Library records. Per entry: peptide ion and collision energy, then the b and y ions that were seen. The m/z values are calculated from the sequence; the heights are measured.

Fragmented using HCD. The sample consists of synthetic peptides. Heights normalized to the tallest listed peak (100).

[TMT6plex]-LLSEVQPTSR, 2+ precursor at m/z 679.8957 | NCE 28
175.1190 38 y1
262.1510 6 y2
343.2543 100 b1
363.1987 2 y3
456.3383 50 b2
460.2514 32 y4
543.3704 16 b3
588.3100 14 y5
672.4130 69 b4
687.3784 51 y6
771.4814 32 b5
816.4210 11 y7
899.5400 69 b6
903.4531 49 y8
1016.5371 56 y9
1097.6404 6 b8
1184.6724 5 b9

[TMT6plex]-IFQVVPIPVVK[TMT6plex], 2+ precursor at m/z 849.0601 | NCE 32
343.2543 44 b1
376.2757 23 y1
475.3441 14 y2
490.3227 25 b2
618.3813 33 b3
671.4653 63 y4
717.4497 54 b4
784.5494 3 y5
816.5181 93 b5
881.6022 100 y6
913.5709 3 b6
980.6706 27 y7
1026.6549 20 b7
1079.7390 9 y8
1207.7976 6 y9
1222.7761 4 b9
1321.8445 5 b10
1354.8660 14 y10

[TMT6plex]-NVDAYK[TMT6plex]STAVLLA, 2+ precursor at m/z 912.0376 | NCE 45
203.1390 4 y2
316.2231 23 y3
344.2131 62 b1
415.2915 22 y4
443.2816 17 b2
486.3286 5 y5
558.3085 100 b3
575.3370 15 b6^2+
618.8531 25 b7^2+
629.3456 35 b4
669.3769 48 b8^2+
690.9005 30 y11^2+
704.8954 23 b9^2+
740.4346 7 y12^2+
792.4089 22 b5

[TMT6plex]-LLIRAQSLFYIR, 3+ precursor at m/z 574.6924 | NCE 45
175.1190 100 y1
288.2030 11 y2
343.2543 63 b1
363.2654 6 b4^2+
398.7840 1 b5^2+
451.2664 13 y3
456.3383 74 b2
462.8132 7 b6^2+
506.3293 35 b7^2+
562.8713 23 b8^2+
569.4224 26 b3
598.3348 21 y4
633.8695 2 y10^2+
636.4055 14 b9^2+
711.4188 10 y5
725.5235 1 b4
796.5606 2 b5
798.4509 20 y6
926.5094 11 y7
997.5466 23 y8
1011.6512 5 b7
1124.7354 7 b8
1271.8037 3 b9

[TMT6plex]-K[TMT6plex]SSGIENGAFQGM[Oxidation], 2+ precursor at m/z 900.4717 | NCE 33
166.0532 20 y1
223.0747 23 y2
351.1333 12 y3
498.2017 9 y4
530.8238 19 b6^2+
569.2388 1 y5
587.4281 18 b1
587.8452 21 b7^2+
616.3560 58 b8^2+
626.2603 2 y6
651.8745 100 b9^2+
674.4601 6 b2
725.4088 49 b10^2+
761.4922 4 b3
789.4380 40 b11^2+
817.9487 13 b12^2+
931.5977 12 b5
1060.6403 17 b6
1174.6832 11 b7
1231.7047 10 b8
1302.7418 18 b9
1449.8102 8 b10
1577.8688 2 b11

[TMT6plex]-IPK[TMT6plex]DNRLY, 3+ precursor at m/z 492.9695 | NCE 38
182.0812 8 y1
295.1652 4 y2
343.2543 42 b1
399.2861 20 b3^2+
451.2664 3 y3
456.7996 100 b4^2+
513.8210 14 b5^2+
565.3093 65 y4
567.8271 66 y7^2+
680.3362 2 y5
1134.6469 3 y7

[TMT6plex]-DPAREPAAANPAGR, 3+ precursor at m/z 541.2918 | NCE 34
175.1190 7 y1
335.1977 12 b4^2+
345.1971 52 b1
399.7190 21 b5^2+
400.2303 12 y4
412.7223 4 y9^2+
483.7639 3 b7^2+
513.2870 3 b3
514.2732 4 y5
519.2825 4 b8^2+
554.8011 6 b9^2+
555.2941 4 y11^2+
585.3104 6 y6
611.8225 29 b10^2+
639.3391 100 y13^2+
656.3475 7 y7
660.3489 3 b11^2+
695.8674 7 b12^2+
724.3782 8 b13^2+
727.3846 3 y8
824.4373 15 y9
953.4799 3 y10

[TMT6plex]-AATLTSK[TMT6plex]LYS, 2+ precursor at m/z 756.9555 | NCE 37
301.2073 78 b1
372.2444 67 b2
473.2921 82 b3
566.3605 100 b7^2+
586.3762 69 b4
622.9026 78 b8^2+
687.4238 56 b5
704.4342 51 b9^2+
739.4551 35 y4
774.4559 32 b6
826.4872 38 y5
927.5349 53 y6
1040.6189 28 y7
1141.6666 31 y8
1212.7037 32 y9

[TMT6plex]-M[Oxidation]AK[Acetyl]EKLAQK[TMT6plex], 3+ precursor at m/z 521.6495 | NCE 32
252.6708 3 y2^2+
288.1894 2 y3^2+
376.2757 49 y1
438.2466 49 b5^2+
494.7886 21 b6^2+
504.3343 100 y2
530.3071 11 b7^2+
558.3529 4 y7^2+
575.3714 82 y3
594.3364 2 b8^2+
688.4555 27 y4

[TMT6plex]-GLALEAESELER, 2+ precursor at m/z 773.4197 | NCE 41
175.1190 100 y1
287.1917 57 b1
304.1616 10 y2
400.2757 51 b2
417.2456 32 y3
471.3128 66 b3
546.2882 5 y4
584.3969 40 b4
633.3203 31 y5
713.4395 56 b5
762.3629 4 y6
784.4766 25 b6
833.4000 22 y7
913.5192 17 b7
962.4425 8 y8
1000.5513 9 b8
1075.5266 8 y9
1129.5939 10 b9
1146.5637 12 y10
1242.6779 2 b10
1259.6478 4 y11
1371.7205 6 b11